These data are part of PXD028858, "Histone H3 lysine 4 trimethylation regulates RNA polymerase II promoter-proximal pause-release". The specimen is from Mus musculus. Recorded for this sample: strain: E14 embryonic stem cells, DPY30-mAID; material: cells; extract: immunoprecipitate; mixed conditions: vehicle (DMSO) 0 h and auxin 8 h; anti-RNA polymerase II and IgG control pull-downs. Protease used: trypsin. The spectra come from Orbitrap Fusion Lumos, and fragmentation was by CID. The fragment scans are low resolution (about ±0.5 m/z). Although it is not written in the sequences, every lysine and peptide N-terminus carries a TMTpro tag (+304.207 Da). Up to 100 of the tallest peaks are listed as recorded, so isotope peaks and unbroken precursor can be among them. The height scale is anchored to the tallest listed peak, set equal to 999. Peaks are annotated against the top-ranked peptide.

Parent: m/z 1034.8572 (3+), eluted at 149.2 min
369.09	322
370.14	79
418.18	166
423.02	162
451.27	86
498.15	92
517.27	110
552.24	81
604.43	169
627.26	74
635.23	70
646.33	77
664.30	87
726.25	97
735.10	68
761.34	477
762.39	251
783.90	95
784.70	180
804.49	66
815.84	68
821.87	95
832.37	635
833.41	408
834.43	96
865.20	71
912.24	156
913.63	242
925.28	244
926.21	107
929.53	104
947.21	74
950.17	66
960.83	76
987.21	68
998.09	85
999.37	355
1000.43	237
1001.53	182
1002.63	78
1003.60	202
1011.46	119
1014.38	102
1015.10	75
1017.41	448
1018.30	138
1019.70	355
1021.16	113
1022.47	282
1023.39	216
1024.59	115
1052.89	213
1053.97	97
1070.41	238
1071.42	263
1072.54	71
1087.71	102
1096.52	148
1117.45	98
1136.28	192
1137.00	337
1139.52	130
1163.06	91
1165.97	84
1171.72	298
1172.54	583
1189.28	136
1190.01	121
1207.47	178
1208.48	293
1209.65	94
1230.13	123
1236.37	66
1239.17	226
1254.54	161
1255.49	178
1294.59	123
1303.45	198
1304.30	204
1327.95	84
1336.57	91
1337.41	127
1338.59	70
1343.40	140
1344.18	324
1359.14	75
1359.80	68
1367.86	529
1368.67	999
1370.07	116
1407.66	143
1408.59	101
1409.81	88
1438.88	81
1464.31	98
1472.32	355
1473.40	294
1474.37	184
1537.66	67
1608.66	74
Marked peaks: 369.09 y3; 370.14 y3 M+1; 418.18 b1; 498.15 y4; 517.27 b2; 604.43 y11++; 627.26 y5; 646.33 b3; 726.25 y6; 761.34 b4; 762.39 b4 M+1; 832.37 b5; 833.41 b5 M+1; 912.24 y8; 929.53 b6; 999.37 y9; 1000.43 y9 M+1; 1017.41 b16++; 1070.41 y10; 1096.52 b18++; 1136.28 y21++; 1139.52 b8; 1171.72 y22++; 1189.28 b20++; 1207.47 y11; 1254.54 b9; 1336.57 y12; 1367.86 b23++
Best hit: IVEDAPPIDLQAEAQ[Deamidated]HASGEVEEPPR, 95%
Modifications: deamidation on Q15 | Formula: C128[13C]7H213N33[15N]2O48 | Calculated mass: 3101.5478 Da | Error: +0.6 ppm | Intensity explained: 36% | Bond coverage: 17 of 25 | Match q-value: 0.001 | From protein: DNA-directed RNA polymerase II subunit RPB2 (Polr2b, Q8CFI7) | Protein's organism: Mus musculus | Order not shown by the fragments: P7-I8, L10-A14, G19-E20, P24-R26